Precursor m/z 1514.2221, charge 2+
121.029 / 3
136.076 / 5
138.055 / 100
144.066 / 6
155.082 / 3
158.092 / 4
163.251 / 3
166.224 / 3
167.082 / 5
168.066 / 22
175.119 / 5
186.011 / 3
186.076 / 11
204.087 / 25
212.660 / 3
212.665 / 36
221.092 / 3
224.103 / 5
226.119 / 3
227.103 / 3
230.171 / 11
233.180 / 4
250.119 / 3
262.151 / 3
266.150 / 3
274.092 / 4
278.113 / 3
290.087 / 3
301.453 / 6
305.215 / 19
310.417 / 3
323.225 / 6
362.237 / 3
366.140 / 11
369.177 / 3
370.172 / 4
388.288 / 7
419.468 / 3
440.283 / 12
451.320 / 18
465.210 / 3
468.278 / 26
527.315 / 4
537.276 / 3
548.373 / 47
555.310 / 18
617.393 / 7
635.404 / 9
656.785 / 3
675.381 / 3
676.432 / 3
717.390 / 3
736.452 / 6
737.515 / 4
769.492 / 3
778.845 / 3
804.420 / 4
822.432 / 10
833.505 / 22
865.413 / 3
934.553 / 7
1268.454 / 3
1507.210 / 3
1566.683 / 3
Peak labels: y(1) at 451.320, y(2) at 548.373, y(3) at 635.404, y(4) at 736.452, y(5) at 833.505, y(6) at 934.553, b(1) at 468.278, b(2) at 555.310, y(3)-H2O at 617.393, b(5)-H3PO4 at 822.432, a(1) at 440.283, a(2) at 527.315, imm(Y) at 136.076, intact tag at 305.215
Call: [+304.2071]-YSPTS[+79.9663]PTYSPTS[+79.9663]PVYTPTSPK[+304.2071] via the M+1 peak
Reliability: low, 45%
Could also be: [+304.2071]-YSPTS[+79.9663]PTYS[+79.9663]PTSPVYTPTSPK[+304.2071] via the M+1 peak - very low, 10%; [+304.2071]-YSPTSPTYS[+79.9663]PTS[+79.9663]PVYTPTSPK[+304.2071] via the M+1 peak - very low, 10%; [+304.2071]-YSPT[+79.9663]SPTYSPTS[+79.9663]PVYTPTSPK[+304.2071] via the M+1 peak - very low, 5%
The doubt is over which residue is modified.

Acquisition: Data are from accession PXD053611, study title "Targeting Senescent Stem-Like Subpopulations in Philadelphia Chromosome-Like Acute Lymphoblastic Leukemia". Taxonomy: Mus musculus. Sample conditions: run type: fraction series; material: leukemia cells from xenograft; health: CRLF2-rearranged Ph-like B-cell acute lymphoblastic leukemia; treatment: ruxolitinib in vivo; extract: TiO2 phosphopeptide enrichment; mixed channels: ruxolitinib 0, 3, 7, 28, 56 days in two xenograft models; fraction: 18. The enzyme used for digestion was trypsin. The fragmentation method was HCD, and the measurements were made on Q Exactive HF.